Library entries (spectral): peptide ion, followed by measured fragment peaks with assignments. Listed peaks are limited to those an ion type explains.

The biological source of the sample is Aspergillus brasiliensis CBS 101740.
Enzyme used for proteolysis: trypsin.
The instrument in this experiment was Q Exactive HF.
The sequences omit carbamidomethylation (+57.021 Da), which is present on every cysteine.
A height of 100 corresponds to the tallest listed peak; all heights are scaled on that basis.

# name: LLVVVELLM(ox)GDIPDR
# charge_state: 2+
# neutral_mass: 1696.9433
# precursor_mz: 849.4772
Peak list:
227.174 <100> b2
387.198 <96> y3
500.280 <65> y4
175.118 <62> y1
199.180 <62> a2
326.244 <57> b3
932.443 <53> y8
1273.645 <48> y11
819.366 <47> y7
1045.529 <39> y9
199.143 <37> VV internal
171.149 <32> VV-CO internal
1174.576 <31> y10
$$$$
Est. probability: 99%